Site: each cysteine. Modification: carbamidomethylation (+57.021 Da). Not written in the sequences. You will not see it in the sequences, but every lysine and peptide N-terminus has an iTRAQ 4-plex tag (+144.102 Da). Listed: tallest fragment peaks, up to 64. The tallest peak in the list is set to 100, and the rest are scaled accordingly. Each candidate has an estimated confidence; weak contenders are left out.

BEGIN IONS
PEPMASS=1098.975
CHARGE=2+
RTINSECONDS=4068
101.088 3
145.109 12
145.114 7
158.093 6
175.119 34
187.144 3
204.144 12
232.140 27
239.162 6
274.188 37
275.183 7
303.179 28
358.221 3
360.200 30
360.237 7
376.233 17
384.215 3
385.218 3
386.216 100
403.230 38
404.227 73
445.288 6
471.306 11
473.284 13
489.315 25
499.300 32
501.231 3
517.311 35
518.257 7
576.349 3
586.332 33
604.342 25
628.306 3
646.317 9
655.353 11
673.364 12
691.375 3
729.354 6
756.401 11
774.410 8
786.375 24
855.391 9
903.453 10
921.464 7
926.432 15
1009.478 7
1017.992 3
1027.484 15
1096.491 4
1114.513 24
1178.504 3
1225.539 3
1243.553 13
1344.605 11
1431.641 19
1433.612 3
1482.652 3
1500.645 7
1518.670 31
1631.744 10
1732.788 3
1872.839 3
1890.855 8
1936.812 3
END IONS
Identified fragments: y1 = 175.119, y2 = 274.188, y3 = 403.230, y4 = 518.257, y5 = 646.317, b1 = 232.140, b2 = 303.179, b3 = 404.227, b4 = 517.311, b5 = 604.342, b6 = 691.375, b8 = 921.464, y1-NH3 = 158.093, y3-H2O = 385.218, y4-NH3 = 501.231, y5-H2O = 628.306, y6-CH4SO = 729.354, y7-CH4SO = 786.375, y11-H3PO4 = 1178.504, b3-H2O = 386.216, b4-H2O = 499.300, b5-H2O = 586.332, b6-H2O = 673.364, b7-H2O = 774.410, b8-H2O = 903.453, a1 = 204.144, a2 = 275.183, a3 = 376.233, a4 = 489.315, a5 = 576.349, whole tag = 145.109
Proposed sequence: SATLSSTES[Phospho]TASGM[Oxidation]QDEVR [40%]; else SATLSSTESTAS[Phospho]GM[Oxidation]QDEVR [30%]; else SATLSSTEST[Phospho]ASGM[Oxidation]QDEVR [30%]
Neutral mass: 2195.935 Da

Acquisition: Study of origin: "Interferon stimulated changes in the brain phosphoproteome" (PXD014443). Origin (species): Mus musculus. The peptides come from proteins digested with trypsin. Instrument: Q Exactive.